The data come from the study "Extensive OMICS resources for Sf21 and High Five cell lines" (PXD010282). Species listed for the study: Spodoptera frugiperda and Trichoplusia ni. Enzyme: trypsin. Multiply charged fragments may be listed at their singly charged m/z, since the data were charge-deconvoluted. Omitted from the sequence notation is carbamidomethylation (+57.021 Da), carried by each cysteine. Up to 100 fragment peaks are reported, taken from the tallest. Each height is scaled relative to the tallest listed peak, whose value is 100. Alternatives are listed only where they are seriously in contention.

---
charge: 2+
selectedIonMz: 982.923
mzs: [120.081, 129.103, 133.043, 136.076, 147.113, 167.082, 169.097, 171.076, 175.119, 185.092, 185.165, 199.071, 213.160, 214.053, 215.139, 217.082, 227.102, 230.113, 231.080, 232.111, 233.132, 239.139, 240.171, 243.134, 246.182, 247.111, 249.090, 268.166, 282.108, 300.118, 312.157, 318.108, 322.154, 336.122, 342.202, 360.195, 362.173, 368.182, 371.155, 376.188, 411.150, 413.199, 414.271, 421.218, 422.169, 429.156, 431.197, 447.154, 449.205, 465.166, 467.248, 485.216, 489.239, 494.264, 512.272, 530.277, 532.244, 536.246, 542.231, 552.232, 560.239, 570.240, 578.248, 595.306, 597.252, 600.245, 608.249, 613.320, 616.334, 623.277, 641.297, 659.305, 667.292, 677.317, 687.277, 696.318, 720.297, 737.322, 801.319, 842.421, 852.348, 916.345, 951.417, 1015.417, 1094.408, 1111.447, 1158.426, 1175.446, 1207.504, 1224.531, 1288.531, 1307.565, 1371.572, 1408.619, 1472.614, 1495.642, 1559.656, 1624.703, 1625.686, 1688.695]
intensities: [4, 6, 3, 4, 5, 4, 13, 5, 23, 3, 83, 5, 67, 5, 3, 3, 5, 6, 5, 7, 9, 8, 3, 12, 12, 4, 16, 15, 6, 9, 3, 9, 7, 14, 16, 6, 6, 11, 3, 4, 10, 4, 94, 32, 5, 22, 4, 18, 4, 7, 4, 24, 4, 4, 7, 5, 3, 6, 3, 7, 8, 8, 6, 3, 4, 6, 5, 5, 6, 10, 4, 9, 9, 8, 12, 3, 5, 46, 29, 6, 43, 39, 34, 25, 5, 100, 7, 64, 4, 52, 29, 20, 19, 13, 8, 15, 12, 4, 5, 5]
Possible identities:
  VLESTM(+15.99)ICVDNSDYM(+15.99)R: 99%
Elemental formula: C79H129N21O31S3
Calculated mass: 1963.8326 Da
Backbone bonds with an ion: 13 of 15
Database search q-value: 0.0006
Order taken from the database: V1-L2, S4-T5
Fragment ions:
133.043 imm(C(cam))
136.076 imm(Y)
175.119 y1
185.165 a2
213.160 b2
322.154 y2
336.122 internal STM(+15.99)
342.202 b3
362.173 internal TM(+15.99)I
421.218 y3-CH4SO
449.205 internal STM(+15.99)I
465.166 internal ESTM(+15.99)
485.216 y3
512.272 b5-H2O
530.277 b5
536.246 y4-CH4SO
600.245 y4
613.320 b6-CH4SO
623.277 y5-CH4SO
659.305 b6-H2O
677.317 b6
687.277 y5
737.322 y6-CH4SO
801.319 y6
852.348 y7-CH4SO
916.345 y7
951.417 y8-CH4SO
1015.417 y8
1111.447 y9-CH4SO
1158.426 y9-NH3
1175.446 y9
1224.531 y10-CH4SO
1288.531 y10
1371.572 y11-CH4SO
1472.614 y12-CH4SO
1559.656 y13-CH4SO
1625.686 b14-H2O
1688.695 y14-CH4SO